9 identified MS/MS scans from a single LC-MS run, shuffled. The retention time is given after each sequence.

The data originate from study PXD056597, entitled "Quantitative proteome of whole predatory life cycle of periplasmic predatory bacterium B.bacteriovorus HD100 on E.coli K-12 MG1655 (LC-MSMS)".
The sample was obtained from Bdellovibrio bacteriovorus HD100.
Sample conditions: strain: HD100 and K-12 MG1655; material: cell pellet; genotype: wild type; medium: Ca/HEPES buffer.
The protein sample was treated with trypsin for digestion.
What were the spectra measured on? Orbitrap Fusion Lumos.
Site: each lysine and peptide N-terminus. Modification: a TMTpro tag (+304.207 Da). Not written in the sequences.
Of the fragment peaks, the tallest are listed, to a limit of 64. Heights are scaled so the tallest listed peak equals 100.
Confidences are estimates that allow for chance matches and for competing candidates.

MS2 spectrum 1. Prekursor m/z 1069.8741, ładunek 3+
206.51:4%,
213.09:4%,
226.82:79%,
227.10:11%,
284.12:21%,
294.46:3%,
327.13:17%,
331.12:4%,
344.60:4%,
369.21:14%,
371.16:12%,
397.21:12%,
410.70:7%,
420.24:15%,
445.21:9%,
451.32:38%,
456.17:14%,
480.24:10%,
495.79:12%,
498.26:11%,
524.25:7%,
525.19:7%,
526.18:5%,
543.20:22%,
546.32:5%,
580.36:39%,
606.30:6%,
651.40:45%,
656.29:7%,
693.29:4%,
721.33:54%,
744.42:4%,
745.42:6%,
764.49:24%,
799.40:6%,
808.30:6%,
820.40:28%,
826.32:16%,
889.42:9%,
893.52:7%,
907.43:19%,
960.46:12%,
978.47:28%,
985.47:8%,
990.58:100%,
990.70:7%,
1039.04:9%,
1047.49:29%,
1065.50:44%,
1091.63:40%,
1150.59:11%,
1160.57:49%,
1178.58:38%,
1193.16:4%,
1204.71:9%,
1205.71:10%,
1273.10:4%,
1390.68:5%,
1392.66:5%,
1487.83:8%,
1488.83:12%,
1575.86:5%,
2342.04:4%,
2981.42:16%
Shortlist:
  DGEDVSASLPDNESPADITPEIAEK	99%
Annotation:
| m/z | ion |
|---|---|
| 213.09 | internal PD |
| 227.10 | internal PE |
| 284.12 | internal PAD |
| 327.13 | internal PDN |
| 331.12 | internal NES |
| 369.21 | internal ASLP |
| 371.16 | internal SPAD |
| 397.21 | internal PADI |
| 420.24 | b1 |
| 451.32 | y1 |
| 456.17 | internal PDNE |
| 495.79 | y6 2+ |
| 498.26 | internal PADIT |
| 543.20 | internal PDNES |
| 546.32 | y7 2+ |
| 580.36 | y2 |
| 606.30 | b3 |
| 651.40 | y3 |
| 721.33 | b4 |
| 744.42 | y11 2+ |
| 764.49 | y4 |
| 820.40 | b5 |
| 889.42 | b6-H2O |
| 893.52 | y5 |
| 907.43 | b6 |
| 960.46 | b7-H2O |
| 978.47 | b7 |
| 990.58 | y6 |
| 1047.49 | b8-H2O |
| 1065.50 | b8 |
| 1091.63 | y7 |
| 1150.59 | a9 |
| 1160.57 | b9-H2O |
| 1178.58 | b9 |
| 1204.71 | y8 |
| 1205.71 | y8 isotope |
| 1390.68 | b11 |
| 1487.83 | y11 |
| 1488.83 | y11 isotope |
Eluted at 72.2 min

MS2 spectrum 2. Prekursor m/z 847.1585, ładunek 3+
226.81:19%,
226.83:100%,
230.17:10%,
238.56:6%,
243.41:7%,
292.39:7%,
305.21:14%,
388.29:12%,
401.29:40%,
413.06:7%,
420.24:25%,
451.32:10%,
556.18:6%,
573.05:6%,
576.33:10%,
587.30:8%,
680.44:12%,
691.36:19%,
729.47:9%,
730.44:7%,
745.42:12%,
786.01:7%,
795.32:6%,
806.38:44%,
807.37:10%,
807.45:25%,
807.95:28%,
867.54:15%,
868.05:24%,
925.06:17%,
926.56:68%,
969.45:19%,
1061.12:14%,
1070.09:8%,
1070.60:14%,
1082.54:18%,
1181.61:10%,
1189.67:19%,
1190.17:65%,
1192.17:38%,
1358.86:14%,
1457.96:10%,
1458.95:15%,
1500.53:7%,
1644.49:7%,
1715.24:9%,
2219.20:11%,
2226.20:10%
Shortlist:
  DGVDDYIVKPVTLDLLR	99%
Annotation:
| m/z | ion |
|---|---|
| 305.21 | whole tag |
| 401.29 | y3 |
| 420.24 | b1 |
| 576.33 | b3 |
| 691.36 | b4 |
| 729.47 | y10 2+ |
| 730.44 | y6 |
| 786.01 | y11 2+ |
| 806.38 | b5 |
| 807.45 | b9 2+ |
| 807.95 | b9 2+ isotope |
| 867.54 | y12 2+ |
| 868.05 | y12 2+ isotope |
| 925.06 | y13 2+ |
| 926.56 | y8 |
| 969.45 | b6 |
| 1070.09 | b14 2+ |
| 1070.60 | b14 2+ isotope |
| 1082.54 | b7 |
| 1358.86 | y9 |
Eluted at 86.6 min

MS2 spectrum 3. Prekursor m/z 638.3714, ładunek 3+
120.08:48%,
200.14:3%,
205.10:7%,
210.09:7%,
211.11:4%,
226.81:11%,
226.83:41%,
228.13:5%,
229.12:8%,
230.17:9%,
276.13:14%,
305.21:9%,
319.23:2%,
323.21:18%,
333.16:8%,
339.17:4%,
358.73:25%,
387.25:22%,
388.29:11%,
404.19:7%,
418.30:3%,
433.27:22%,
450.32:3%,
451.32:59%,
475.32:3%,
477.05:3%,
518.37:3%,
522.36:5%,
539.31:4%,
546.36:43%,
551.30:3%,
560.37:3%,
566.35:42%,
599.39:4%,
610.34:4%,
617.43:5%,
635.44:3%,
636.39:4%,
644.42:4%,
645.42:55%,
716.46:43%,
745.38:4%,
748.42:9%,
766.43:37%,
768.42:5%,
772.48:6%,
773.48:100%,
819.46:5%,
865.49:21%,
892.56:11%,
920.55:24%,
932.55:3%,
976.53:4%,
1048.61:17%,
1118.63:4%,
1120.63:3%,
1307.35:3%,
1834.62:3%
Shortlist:
  QLVAGFQVEADK	99%
Annotation:
| m/z | ion |
|---|---|
| 120.08 | F immonium |
| 200.14 | internal QV-CO |
| 205.10 | internal GF |
| 211.11 | internal VE-H2O |
| 228.13 | internal QV |
| 229.12 | internal VE |
| 276.13 | internal FQ |
| 305.21 | whole tag |
| 333.16 | internal GFQ |
| 404.19 | internal AGFQ |
| 433.27 | b1 |
| 451.32 | y1 |
| 518.37 | a2 |
| 546.36 | b2 |
| 566.35 | y2 |
| 617.43 | a3 |
| 645.42 | b3 |
| 716.46 | b4 |
| 748.42 | y4-H2O |
| 766.43 | y4 |
| 773.48 | b5 |
| 865.49 | y5 |
| 892.56 | a6 |
| 920.55 | b6 |
| 976.53 | y6-NH3 |
| 1048.61 | b7 |
Eluted at 72.0 min

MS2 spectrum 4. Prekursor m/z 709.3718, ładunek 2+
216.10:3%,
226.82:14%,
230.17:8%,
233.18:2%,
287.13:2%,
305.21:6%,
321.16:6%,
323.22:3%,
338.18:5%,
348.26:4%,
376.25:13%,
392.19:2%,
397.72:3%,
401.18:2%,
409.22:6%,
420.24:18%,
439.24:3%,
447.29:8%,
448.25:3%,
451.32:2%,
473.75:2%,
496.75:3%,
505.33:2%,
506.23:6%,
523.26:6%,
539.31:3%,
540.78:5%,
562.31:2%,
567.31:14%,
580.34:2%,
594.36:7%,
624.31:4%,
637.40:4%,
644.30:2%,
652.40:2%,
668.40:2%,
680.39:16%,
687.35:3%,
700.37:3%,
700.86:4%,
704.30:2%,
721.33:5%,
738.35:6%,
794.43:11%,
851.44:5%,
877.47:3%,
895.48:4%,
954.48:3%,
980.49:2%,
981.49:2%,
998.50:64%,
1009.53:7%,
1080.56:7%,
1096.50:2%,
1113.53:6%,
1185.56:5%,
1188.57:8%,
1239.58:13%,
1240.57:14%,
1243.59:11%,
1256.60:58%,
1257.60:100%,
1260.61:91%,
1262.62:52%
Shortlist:
  DFLNTNAYR	99%
Annotation:
| m/z | ion |
|---|---|
| 287.13 | internal TNA |
| 305.21 | whole tag |
| 321.16 | y2-NH3 |
| 338.18 | y2 |
| 392.19 | y3-NH3 |
| 401.18 | internal NTNA |
| 409.22 | y3 |
| 420.24 | b1 |
| 506.23 | y4-NH3 |
| 523.26 | y4 |
| 539.31 | a2 |
| 567.31 | b2 |
| 624.31 | y5 |
| 652.40 | a3 |
| 680.39 | b3 |
| 700.37 | precursor-H2O 2+ |
| 700.86 | precursor-NH3 2+ |
| 721.33 | y6-NH3 |
| 738.35 | y6 |
| 794.43 | b4 |
| 851.44 | y7 |
| 877.47 | b5-H2O |
| 895.48 | b5 |
| 980.49 | y8-H2O |
| 998.50 | y8 |
| 1009.53 | b6 |
| 1080.56 | b7 |
Eluted at 61.3 min

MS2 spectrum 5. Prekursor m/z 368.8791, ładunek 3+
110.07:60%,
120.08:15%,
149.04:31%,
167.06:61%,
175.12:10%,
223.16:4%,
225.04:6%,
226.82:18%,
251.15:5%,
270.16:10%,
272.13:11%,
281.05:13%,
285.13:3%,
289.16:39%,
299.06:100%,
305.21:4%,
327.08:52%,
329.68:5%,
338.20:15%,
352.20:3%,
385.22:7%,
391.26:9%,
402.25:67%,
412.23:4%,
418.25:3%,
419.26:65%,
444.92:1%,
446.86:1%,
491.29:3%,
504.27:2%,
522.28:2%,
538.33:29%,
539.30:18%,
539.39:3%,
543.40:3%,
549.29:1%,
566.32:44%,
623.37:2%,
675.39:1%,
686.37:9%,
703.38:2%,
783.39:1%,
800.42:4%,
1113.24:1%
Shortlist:
  NFHLGGR	99%
Annotation:
| m/z | ion |
|---|---|
| 110.07 | H immonium |
| 120.08 | F immonium |
| 175.12 | y1 |
| 223.16 | internal HL-CO |
| 251.15 | internal HL |
| 270.16 | y5 2+ |
| 272.13 | y3-NH3 |
| 285.13 | internal FH |
| 289.16 | y3 |
| 305.21 | whole tag |
| 352.20 | b3 2+ |
| 385.22 | y4-NH3 |
| 391.26 | a1 |
| 402.25 | y4 |
| 419.26 | b1 |
| 522.28 | y5-NH3 |
| 538.33 | a2 |
| 539.30 | y5 |
| 566.32 | b2 |
| 675.39 | a3 |
| 686.37 | y6 |
| 703.38 | b3 |
Eluted at 43.6 min

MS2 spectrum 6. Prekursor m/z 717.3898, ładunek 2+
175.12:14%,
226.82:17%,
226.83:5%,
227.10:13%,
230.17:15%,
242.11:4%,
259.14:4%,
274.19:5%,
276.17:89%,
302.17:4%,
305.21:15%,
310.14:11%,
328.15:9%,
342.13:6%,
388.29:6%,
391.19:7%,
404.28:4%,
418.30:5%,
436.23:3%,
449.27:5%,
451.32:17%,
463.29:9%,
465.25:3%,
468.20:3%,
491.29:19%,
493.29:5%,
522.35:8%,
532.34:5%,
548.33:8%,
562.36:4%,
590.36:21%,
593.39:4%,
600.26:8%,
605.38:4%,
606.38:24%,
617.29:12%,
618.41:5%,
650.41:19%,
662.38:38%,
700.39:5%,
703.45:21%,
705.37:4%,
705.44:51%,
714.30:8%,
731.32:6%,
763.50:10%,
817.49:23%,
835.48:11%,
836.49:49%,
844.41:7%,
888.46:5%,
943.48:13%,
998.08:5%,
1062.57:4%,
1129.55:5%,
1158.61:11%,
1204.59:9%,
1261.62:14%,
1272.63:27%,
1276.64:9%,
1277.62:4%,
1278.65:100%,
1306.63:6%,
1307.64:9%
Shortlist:
  WVLNPEDTR	99%
Annotation:
| m/z | ion |
|---|---|
| 175.12 | y1 |
| 259.14 | y2-NH3 |
| 276.17 | y2 |
| 305.21 | whole tag |
| 342.13 | internal PED |
| 391.19 | y3 |
| 463.29 | a1 |
| 491.29 | b1 |
| 562.36 | a2 |
| 590.36 | b2 |
| 600.26 | y5-NH3 |
| 617.29 | y5 |
| 703.45 | b3 |
| 714.30 | y6-NH3 |
| 731.32 | y6 |
| 817.49 | b4 |
| 844.41 | y7 |
| 943.48 | y8 |
| 1158.61 | b7 |
Eluted at 67.7 min

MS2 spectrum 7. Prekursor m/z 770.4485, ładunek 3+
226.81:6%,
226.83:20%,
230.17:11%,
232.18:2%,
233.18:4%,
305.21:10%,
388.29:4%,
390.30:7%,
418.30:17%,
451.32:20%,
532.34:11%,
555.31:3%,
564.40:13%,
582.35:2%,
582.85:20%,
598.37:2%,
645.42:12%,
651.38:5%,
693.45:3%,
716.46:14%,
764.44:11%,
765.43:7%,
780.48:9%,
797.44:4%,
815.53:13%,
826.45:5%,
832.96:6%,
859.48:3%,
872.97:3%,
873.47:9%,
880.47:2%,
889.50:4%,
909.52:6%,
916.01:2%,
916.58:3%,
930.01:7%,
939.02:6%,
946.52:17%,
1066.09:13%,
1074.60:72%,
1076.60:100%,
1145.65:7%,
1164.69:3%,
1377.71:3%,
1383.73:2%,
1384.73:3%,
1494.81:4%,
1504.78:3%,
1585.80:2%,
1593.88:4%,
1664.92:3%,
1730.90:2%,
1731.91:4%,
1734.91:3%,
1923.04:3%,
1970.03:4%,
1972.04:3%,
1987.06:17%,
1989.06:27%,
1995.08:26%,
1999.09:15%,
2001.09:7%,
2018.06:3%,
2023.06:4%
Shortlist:
  LNLAVTNDRVESELK	99%
Annotation:
| m/z | ion |
|---|---|
| 305.21 | whole tag |
| 390.30 | a1 |
| 418.30 | b1 |
| 451.32 | y1 |
| 532.34 | b2 |
| 564.40 | y2 |
| 582.85 | y7 2+ |
| 645.42 | b3 |
| 651.38 | b9 2+ |
| 693.45 | y3 |
| 716.46 | b4 |
| 764.44 | precursor-H2O 3+ |
| 765.43 | b11 2+ |
| 780.48 | y4 |
| 797.44 | y11 2+ |
| 815.53 | b5 |
| 832.96 | y12 2+ |
| 873.47 | b13 2+ |
| 889.50 | y13 2+ |
| 909.52 | y5 |
| 916.58 | b6 |
| 930.01 | b14 2+ |
| 946.52 | y14 2+ |
| 1145.65 | b8 |
| 1164.69 | y7 |
| 1494.81 | y10 |
| 1593.88 | y11 |
| 1664.92 | y12 |
Eluted at 69.8 min

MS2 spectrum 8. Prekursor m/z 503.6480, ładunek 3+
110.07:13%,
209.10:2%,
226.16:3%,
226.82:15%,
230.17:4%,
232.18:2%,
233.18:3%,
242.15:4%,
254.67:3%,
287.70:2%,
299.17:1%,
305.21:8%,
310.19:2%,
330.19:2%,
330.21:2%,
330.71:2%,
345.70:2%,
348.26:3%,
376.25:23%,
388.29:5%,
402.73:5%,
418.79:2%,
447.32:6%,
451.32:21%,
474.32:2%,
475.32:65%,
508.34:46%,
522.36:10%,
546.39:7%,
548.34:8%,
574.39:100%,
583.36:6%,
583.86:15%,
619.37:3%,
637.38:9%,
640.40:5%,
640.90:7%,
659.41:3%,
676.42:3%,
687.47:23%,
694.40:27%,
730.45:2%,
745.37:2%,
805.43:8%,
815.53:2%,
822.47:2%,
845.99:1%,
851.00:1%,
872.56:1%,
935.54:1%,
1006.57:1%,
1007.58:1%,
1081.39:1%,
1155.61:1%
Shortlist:
  AVVLQGEGK	99%
Annotation:
| m/z | ion |
|---|---|
| 226.16 | y1 2+ |
| 242.15 | internal LQ |
| 254.67 | y2 2+ |
| 299.17 | internal LQG |
| 305.21 | whole tag |
| 310.19 | y3-H2O 2+ |
| 348.26 | a1 |
| 376.25 | b1 |
| 402.73 | y5-H2O 2+ |
| 447.32 | a2 |
| 451.32 | y1 |
| 475.32 | b2 |
| 508.34 | y2 |
| 546.39 | a3 |
| 574.39 | b3 |
| 619.37 | y3-H2O |
| 637.38 | y3 |
| 687.47 | b4 |
| 694.40 | y4 |
| 805.43 | y5-NH3 |
| 815.53 | b5 |
| 822.47 | y5 |
| 872.56 | b6 |
| 935.54 | y6 |
Eluted at 54.9 min

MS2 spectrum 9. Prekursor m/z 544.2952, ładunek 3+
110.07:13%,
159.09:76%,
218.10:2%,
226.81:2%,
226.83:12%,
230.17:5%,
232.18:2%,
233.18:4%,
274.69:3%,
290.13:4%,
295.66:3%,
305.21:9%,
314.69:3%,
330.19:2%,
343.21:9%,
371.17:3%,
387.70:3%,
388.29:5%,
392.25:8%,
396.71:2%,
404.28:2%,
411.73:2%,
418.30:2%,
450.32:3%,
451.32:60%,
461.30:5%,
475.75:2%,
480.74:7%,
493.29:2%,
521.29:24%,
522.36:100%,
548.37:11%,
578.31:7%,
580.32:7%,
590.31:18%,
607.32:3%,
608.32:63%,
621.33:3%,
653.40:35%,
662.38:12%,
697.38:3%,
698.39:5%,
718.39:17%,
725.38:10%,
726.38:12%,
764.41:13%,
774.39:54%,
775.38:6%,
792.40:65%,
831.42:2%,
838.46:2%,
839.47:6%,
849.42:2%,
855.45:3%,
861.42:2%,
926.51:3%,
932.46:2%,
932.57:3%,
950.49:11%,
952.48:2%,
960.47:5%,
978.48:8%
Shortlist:
  SESPSWMAK	99%
Annotation:
| m/z | ion |
|---|---|
| 159.09 | W immonium |
| 305.21 | whole tag |
| 371.17 | internal PSW |
| 392.25 | b1 |
| 411.73 | y4-NH3 2+ |
| 451.32 | y1 |
| 493.29 | a2 |
| 521.29 | b2 |
| 522.36 | y2 |
| 590.31 | b3-H2O |
| 608.32 | b3 |
| 653.40 | y3 |
| 764.41 | a5 |
| 774.39 | b5-H2O |
| 792.40 | b5 |
| 926.51 | y5 |
| 950.49 | a6 |
| 960.47 | b6-H2O |
| 978.48 | b6 |
Eluted at 59.8 min